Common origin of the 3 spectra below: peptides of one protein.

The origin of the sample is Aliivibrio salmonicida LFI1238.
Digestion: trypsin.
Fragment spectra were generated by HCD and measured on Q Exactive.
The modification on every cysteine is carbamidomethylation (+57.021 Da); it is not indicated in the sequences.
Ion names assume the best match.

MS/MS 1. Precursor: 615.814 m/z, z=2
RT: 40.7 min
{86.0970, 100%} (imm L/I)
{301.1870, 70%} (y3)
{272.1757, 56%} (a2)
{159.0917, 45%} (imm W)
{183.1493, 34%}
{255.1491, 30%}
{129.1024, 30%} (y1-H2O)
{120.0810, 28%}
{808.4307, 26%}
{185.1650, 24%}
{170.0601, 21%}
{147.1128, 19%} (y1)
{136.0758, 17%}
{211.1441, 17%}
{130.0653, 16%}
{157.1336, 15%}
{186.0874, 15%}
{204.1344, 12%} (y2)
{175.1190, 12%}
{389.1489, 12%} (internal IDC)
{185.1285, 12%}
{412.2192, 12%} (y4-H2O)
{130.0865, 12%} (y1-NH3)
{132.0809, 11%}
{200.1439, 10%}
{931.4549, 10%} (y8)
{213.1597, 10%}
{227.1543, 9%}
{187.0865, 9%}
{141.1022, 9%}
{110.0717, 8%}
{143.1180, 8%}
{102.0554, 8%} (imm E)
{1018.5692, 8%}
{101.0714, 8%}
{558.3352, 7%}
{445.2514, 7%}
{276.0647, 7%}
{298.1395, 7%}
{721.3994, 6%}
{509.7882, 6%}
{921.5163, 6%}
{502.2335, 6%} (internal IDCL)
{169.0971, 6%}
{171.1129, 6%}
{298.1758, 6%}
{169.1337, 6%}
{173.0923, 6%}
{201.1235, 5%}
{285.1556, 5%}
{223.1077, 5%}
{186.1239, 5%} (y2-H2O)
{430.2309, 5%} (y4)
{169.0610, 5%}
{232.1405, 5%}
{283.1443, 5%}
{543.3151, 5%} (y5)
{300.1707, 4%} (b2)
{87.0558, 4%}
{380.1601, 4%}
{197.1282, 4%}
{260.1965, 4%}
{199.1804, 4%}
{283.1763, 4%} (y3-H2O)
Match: WIDCLLEPGK, probability 0.99
Apparently also in the isolation window: VLPLSYLAQAR (2+, m/z 615.86): y1 175.12, b2 213.16, y4 445.25, y5 558.34, y6 721.40, y7 808.43, y8 921.52, y9 1018.57

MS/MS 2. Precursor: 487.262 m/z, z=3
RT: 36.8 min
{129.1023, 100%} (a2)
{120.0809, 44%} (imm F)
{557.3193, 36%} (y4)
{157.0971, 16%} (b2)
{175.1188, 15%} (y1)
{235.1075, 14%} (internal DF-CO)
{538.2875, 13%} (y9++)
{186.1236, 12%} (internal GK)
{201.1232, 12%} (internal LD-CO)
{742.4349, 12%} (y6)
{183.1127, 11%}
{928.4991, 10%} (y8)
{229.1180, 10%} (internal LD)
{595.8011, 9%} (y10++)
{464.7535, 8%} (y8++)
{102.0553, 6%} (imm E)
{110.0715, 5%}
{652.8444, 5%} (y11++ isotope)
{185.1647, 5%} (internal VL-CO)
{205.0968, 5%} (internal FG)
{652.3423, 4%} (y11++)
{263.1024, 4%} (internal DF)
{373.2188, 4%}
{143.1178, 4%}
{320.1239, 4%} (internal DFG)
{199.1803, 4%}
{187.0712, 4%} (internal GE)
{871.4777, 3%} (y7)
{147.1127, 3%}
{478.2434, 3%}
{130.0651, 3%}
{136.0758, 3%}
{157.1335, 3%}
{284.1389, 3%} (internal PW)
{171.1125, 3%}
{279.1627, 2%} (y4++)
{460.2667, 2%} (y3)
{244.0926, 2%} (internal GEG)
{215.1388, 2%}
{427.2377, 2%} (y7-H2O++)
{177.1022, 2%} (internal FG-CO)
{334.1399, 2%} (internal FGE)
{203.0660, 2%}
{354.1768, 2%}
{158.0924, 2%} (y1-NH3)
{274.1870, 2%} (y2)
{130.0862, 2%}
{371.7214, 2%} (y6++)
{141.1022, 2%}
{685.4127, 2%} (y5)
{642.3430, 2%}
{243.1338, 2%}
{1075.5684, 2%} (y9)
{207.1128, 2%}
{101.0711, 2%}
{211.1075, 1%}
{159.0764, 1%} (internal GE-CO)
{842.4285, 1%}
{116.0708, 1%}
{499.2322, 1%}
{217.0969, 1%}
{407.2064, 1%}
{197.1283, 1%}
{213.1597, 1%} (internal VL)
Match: GVLDFGEGKPWVR, probability 0.99

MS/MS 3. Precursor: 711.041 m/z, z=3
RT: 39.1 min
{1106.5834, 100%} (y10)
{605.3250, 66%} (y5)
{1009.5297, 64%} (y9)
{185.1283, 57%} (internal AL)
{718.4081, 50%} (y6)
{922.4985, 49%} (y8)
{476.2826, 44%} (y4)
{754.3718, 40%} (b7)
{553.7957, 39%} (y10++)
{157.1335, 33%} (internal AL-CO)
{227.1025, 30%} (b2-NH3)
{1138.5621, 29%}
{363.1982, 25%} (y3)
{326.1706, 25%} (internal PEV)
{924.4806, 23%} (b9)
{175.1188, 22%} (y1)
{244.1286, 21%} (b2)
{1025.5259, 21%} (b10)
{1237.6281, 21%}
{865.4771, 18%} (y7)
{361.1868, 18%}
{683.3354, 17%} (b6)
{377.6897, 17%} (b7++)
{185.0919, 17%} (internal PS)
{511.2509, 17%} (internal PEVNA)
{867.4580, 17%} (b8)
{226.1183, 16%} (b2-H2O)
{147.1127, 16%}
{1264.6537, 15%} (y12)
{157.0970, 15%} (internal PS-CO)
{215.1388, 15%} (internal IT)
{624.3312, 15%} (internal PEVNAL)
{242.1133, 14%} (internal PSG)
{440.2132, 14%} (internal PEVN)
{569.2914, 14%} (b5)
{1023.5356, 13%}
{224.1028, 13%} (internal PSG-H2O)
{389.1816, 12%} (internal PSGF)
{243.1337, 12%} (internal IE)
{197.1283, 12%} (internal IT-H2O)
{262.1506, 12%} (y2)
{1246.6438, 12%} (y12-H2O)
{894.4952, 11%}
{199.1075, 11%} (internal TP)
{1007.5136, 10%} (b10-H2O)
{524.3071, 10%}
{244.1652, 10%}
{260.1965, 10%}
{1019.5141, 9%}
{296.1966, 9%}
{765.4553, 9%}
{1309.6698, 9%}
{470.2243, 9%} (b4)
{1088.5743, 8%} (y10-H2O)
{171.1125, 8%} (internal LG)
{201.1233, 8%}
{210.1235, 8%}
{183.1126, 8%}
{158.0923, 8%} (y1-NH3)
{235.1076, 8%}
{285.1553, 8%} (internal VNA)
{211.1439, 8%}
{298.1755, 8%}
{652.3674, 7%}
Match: KDPEVNALGTPSGFIEITSR, probability 0.99

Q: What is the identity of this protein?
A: Trimethylamine-N-oxide reductase (torA, B6ES41).

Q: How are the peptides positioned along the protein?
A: WIDCLLEPGK (442-451), GVLDFGEGKPWVR (605-617), KDPEVNALGTPSGFIEITSR (623-642).

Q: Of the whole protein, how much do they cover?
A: A total of 43 of 820 residues (5%).